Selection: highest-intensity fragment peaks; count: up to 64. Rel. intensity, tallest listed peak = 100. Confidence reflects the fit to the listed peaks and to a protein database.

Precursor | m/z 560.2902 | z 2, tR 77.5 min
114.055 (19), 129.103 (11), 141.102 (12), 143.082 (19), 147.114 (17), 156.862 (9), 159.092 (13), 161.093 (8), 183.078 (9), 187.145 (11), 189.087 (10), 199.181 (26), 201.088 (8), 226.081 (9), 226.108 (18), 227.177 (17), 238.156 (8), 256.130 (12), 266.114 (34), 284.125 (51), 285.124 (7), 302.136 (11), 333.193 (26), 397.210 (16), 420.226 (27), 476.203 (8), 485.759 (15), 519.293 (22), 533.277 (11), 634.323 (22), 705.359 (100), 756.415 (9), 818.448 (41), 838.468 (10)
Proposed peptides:
- [+42.0106]-ASTLADVSWK | 99%
Explained intensity: 64% | Cleavages seen: 9 of 9 | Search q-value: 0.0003 | Measured neutral mass: 1118.566 Da
Explained peaks:
114.055 19 b1+
129.103 11 y1-H2O+
141.102 12 none
143.082 19 none
147.114 17 y1+
156.862 9 none
159.092 13 imm W
161.093 8 internal-ST-CO
183.078 9 b2-H2O+
187.145 11 none
189.087 10 internal-ST
199.181 26 none
201.088 8 b2+
226.081 9 none
226.108 18 none
227.177 17 none
238.156 8 none
256.130 12 none
266.114 34 none
284.125 51 b3-H2O+
285.124 7 none
302.136 11 b3+
333.193 26 y2+
397.210 16 b4-H2O+
420.226 27 y3+
476.203 8 none
485.759 15 none
519.293 22 y4+
533.277 11 none
634.323 22 y5+
705.359 100 y6+
756.415 9 none
818.448 41 y7+
838.468 10 none

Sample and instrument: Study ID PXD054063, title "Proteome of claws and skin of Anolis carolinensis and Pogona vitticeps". Species in the dataset: Anolis carolinensis and Pogona vitticeps. Sample conditions: material: back skin. The protease used was trypsin. Measured on Orbitrap Exploris 480 (HCD).